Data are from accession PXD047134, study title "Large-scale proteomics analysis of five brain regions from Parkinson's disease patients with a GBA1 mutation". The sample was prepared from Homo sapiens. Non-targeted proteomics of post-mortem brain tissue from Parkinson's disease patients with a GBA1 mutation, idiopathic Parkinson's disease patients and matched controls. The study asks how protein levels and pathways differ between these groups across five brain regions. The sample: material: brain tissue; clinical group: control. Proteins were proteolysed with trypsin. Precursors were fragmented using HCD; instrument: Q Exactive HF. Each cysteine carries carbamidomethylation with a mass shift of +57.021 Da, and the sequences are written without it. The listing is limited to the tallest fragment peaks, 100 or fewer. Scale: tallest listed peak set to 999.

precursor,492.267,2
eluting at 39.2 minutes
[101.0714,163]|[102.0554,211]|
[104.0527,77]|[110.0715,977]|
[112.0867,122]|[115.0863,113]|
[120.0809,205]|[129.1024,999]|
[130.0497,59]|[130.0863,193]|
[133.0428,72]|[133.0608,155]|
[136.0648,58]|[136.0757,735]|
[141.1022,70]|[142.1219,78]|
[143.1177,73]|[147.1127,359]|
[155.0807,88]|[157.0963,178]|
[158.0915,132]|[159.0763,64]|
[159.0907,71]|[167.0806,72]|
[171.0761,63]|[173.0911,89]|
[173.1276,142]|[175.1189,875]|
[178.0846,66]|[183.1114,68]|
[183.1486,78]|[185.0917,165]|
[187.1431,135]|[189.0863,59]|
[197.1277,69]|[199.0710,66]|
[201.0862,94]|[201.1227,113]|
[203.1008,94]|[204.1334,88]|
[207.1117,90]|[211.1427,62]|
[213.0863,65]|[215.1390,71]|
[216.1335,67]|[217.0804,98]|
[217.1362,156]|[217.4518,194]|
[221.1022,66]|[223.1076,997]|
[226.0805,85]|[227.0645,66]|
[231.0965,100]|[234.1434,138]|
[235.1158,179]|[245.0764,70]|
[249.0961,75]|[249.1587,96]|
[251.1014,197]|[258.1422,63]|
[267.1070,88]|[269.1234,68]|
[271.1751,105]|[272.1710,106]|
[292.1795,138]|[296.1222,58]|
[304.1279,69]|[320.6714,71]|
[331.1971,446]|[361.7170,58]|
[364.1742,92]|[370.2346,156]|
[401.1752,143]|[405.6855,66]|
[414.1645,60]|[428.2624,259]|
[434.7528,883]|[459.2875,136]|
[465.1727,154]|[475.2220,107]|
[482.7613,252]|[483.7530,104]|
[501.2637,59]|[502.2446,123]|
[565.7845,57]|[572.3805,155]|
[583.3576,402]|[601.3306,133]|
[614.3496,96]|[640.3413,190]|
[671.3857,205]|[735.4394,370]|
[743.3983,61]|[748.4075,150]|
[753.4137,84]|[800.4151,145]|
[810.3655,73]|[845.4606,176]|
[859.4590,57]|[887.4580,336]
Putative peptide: DERPPTLR (highly likely)
Chemical formula: C41H70N14O14 | Calculated monoisotopic mass: 982.5196 Da | Backbone bonds with an ion: 4 of 7 | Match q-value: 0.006 | Organism: Homo sapiens | Residues whose order the peaks leave open: P4-L7
Annotation: 102.06 -> imm E; 112.09 -> imm R-NH3; 158.09 -> y1-NH3+; 175.12 -> y1+; 217.08 -> a2+; 227.06 -> b2-H2O+; 245.08 -> b2+; 271.18 -> y2-NH3+; 292.18 -> y5++; 361.72 -> y6-NH3++; 370.23 -> y6++; 401.18 -> b3+; 434.75 -> y7++; 483.75 -> precursor-NH3++; 583.36 -> y5+